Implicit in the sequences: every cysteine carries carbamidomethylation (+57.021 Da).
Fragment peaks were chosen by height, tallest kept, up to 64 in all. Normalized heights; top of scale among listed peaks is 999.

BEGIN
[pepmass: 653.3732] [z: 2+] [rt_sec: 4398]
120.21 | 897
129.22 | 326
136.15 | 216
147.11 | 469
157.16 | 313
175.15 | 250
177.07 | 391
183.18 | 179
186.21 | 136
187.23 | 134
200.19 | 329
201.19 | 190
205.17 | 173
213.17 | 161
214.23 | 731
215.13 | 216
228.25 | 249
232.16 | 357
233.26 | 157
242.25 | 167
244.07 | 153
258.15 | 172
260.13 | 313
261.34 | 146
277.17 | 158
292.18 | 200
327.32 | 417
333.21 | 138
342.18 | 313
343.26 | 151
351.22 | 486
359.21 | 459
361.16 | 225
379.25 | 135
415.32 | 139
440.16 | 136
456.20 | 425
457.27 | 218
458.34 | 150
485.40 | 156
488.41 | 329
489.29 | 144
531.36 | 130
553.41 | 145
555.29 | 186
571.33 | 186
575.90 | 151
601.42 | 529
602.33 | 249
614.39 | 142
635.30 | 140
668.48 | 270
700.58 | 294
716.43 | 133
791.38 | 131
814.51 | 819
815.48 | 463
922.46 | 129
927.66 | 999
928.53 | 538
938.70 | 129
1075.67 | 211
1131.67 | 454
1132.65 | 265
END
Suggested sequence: SSGFLNVLEVLK (near certain, 99%)
Monoisotopic mass: 1304.7340 Da | Error: -1.6 ppm | Specificity: one end was not made by the enzyme
Peak assignments: 260.13 y2 | 359.21 y3 | 488.41 y4 | 601.42 y5 | 700.58 y6 | 814.51 y7 | 927.66 y8 | 1131.67 y10 | 175.15 b2 | 232.16 b3 | 379.25 b4 | 129.22 y1-H2O | 242.25 y2-H2O | 157.16 b2-H2O | 361.16 b4-H2O | 147.11 y1 or a2 | 351.22 a4 or y6++ | 120.21 immonium F | 489.29 y4 13C | 602.33 y5 13C | 815.48 y7 13C | 928.53 y8 13C | 1132.65 y10 13C

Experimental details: The sample originates from Homo sapiens. The proteins had been digested by trypsin. The spectra come from Orbitrap Fusion, and fragmentation was by HCD. Low-resolution MS/MS; allow 0.5 m/z on fragment masses.